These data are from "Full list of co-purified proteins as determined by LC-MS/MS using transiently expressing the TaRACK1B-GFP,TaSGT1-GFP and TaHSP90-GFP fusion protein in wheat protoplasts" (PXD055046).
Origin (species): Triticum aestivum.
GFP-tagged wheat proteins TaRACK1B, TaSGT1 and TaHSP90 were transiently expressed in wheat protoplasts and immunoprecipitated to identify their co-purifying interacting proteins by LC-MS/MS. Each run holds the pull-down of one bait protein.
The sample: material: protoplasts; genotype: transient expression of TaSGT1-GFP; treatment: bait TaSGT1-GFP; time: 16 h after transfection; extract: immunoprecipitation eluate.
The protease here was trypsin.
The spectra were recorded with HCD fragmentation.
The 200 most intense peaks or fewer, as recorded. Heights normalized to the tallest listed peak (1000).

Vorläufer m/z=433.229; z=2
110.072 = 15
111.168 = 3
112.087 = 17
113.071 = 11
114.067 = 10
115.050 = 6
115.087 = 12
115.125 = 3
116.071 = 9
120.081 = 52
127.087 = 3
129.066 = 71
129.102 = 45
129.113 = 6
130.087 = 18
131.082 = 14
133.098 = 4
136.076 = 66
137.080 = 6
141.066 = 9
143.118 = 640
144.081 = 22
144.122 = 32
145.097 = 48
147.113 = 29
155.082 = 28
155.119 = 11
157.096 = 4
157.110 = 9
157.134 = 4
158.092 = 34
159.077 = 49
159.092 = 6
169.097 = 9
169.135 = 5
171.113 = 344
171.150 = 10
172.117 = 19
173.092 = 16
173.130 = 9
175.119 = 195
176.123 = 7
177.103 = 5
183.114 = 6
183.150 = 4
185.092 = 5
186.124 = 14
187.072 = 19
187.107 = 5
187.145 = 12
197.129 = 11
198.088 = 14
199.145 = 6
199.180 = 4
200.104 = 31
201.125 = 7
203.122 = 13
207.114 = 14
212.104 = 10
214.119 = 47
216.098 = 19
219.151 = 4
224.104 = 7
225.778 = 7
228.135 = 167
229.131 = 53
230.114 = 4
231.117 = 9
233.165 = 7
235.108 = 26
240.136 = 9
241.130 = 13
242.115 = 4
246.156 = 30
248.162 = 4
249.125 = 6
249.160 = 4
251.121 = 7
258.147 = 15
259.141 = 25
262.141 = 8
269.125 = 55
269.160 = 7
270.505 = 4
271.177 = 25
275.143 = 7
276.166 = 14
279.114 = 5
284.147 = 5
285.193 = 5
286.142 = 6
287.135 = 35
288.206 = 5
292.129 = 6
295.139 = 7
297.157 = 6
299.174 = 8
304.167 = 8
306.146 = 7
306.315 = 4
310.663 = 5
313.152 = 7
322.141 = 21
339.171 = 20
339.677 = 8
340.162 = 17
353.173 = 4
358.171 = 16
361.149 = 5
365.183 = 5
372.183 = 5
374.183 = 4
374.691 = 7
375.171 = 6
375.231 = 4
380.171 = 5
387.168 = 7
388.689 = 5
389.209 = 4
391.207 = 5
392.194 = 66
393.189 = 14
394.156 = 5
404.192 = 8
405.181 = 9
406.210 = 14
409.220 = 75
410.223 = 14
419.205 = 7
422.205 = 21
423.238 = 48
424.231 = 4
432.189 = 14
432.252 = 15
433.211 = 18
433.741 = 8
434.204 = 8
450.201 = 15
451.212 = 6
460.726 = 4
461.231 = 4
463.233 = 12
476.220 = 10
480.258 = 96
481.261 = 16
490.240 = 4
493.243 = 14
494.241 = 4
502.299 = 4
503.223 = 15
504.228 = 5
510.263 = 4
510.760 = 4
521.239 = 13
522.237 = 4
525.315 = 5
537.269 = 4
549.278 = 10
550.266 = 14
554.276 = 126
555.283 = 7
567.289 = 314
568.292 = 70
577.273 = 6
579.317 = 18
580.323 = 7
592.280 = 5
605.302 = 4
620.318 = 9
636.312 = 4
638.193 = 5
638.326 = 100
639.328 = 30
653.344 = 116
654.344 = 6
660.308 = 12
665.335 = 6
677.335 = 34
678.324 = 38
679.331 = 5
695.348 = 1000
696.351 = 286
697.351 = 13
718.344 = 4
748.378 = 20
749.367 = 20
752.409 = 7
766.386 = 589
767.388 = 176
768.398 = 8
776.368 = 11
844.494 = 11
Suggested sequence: VAGASAYAR
Certainty: 99%
Modifications: none
Molecular formula: C37H60N12O12
Theoretical neutral mass: 864.4454 Da
Intensity explained: 76%
Backbone bonds with an ion: 8 of 8
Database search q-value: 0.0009
Neutral mass: 864.443 Da
Cleavage: one end was not made by the enzyme
Order not fixed by the main ion series: none
Ions assigned:
112.087	R-NH3 immonium
129.066	internal-AG
129.113	R immonium
131.082	internal-AS-CO
136.076	Y immonium
137.080	Y immonium 13C
141.066	internal-AS-H2O
143.118	a2
144.122	a2 13C
157.110	y1-H2O
158.092	y1-NH3
159.077	internal-AS
171.113	b2
172.117	b2 13C
175.119	y1
176.123	y1 13C
198.088	internal-GAS-H2O
200.104	internal-AGA
207.114	internal-AY-CO
212.104	internal-ASA-H2O
216.098	internal-GAS
228.135	b3
229.131	y2-NH3
230.114	internal-ASA
235.108	internal-AY
246.156	y2
271.177	a4
275.143	y5-H2O^2
284.147	y5^2
287.135	internal-AGAS
299.174	b4
306.146	internal-AYA
310.663	y6-H2O^2
322.141	internal-SAY
339.171	y7-H2O^2
339.677	y7-H2O^2 13C
374.691	y8-H2O^2
391.207	y3-H2O
392.194	y3-NH3
409.220	y3
410.223	y3 13C
463.233	y4-NH3
480.258	y4
481.261	y4 13C
549.278	y5-H2O
550.266	y5-NH3
567.289	y5
568.292	y5 13C
620.318	y6-H2O
638.326	y6
639.328	y6 13C
677.335	y7-H2O
678.324	y7-NH3
679.331	y7-NH3 13C
695.348	y7
696.351	y7 13C
697.351	y7 13C2
748.378	y8-H2O
749.367	y8-NH3
766.386	y8
767.388	y8 13C
768.398	y8 13C2